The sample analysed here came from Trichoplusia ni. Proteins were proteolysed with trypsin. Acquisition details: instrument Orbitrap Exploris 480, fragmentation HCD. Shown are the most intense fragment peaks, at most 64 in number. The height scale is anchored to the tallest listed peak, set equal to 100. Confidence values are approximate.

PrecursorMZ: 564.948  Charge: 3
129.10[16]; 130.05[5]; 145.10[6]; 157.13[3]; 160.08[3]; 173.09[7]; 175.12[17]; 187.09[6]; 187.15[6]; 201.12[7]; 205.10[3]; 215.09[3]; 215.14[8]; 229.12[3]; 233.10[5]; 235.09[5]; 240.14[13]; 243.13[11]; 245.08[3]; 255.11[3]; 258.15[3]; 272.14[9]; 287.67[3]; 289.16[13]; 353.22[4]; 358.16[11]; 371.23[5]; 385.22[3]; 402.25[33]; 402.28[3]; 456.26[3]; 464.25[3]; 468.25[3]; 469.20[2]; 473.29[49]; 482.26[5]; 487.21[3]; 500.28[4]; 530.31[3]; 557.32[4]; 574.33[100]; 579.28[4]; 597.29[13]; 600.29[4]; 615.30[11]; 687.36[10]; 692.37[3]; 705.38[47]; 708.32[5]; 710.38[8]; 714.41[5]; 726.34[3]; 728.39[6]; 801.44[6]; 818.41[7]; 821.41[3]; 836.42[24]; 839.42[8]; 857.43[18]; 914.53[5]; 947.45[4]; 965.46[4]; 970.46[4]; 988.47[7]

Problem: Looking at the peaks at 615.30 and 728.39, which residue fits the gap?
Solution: That is a gap of 113.09, so it matches leucine or isoleucine (L/I) (residue mass 113.08).

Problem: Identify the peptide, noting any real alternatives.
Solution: EKLEDLEMMTALNR
Conf.: very strong
Competing matches: -

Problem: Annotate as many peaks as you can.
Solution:
* 175.12 = y1
* 289.16 = y2
* 402.25 = y3
* 473.29 = y4
* 574.33 = y5
* 287.67 = y5^2
* 705.38 = y6
* 836.42 = y7
* 965.46 = y8
* 597.29 = y10^2
* 258.15 = b2
* 371.23 = b3
* 500.28 = b4
* 615.30 = b5
* 728.39 = b6
* 857.43 = b7
* 988.47 = b8
* 272.14 = y2-17
* 385.22 = y3-17
* 456.26 = y4-17
* 687.36 = y6-18
* 818.41 = y7-18
* 947.45 = y8-18
* 240.14 = b2-18
* 353.22 = b3-18
* 482.26 = b4-18
* 710.38 = b6-18
* 839.42 = b7-18
* 970.46 = b8-18
* 145.10 = internal TA-28
* 173.09 = internal TA
* 201.12 = internal DL-28
* 205.10 = internal MT-28
* 215.09 = internal MT-18
* 215.14 = internal LE-28
* 229.12 = internal DL
* 233.10 = internal MT
* 243.13 = internal LE
* 245.08 = internal ED
* 358.16 = internal LED
* 487.21 = internal EDLE

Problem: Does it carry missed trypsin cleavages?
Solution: Missed cleavages: 1; C-terminal to K2.

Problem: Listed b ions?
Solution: b2, b3, b4, b5, b6, b7 and b8.

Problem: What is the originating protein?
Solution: Zinc transporter ZIP11 (LOC113501271, A0A7E5WBY2), residues 124 to 137 (other genes whose proteins hold it: 1).

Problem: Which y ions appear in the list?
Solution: y1, y2, y3, y4, y5, y6, y7, y8 and y10.